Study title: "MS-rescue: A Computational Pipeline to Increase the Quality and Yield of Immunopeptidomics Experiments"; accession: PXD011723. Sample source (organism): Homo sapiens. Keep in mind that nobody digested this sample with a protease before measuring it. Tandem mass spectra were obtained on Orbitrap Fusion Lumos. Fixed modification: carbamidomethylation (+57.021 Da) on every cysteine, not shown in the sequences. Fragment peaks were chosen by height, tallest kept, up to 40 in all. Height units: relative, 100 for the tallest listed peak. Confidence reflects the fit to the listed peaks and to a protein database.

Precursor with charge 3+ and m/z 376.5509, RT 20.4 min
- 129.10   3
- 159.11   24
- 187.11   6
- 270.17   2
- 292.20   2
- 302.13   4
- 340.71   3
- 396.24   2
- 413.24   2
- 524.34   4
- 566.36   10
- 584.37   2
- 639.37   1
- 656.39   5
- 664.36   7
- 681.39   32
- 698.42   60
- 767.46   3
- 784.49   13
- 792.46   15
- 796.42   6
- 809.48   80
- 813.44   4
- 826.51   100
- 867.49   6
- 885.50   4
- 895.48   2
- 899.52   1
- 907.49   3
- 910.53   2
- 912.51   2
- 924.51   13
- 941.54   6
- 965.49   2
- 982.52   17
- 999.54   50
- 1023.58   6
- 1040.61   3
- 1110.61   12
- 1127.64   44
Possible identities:
1. SVDPRRRNK [0.99]
Modifications: none; Elemental formula: C45H82N20O14; Calculated monoisotopic mass: 1126.6319 Da; Precursor mass error: -0.9 ppm; Explained intensity: 54%; Backbone bonds with an ion: 4 of 8; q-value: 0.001; Source protein: Large ribosomal subunit protein eL13 (RPL13, P26373); Position in protein: 97-105; Species: Homo sapiens; Observed mass: 1126.631 Da; Order taken from the database: P4-R7, N8-K9
Annotation: 129.10 y(1)-H2O | 159.11 a(2) | 187.11 b(2) | 302.13 b(3) | 566.36 PRRR internal | 809.48 y(6)-NH3 | 826.51 y(6) | 867.49 b(7) | 924.51 y(7)-NH3 | 941.54 y(7) | 1023.58 y(8)-NH3 | 1040.61 y(8) | 1127.64 precursor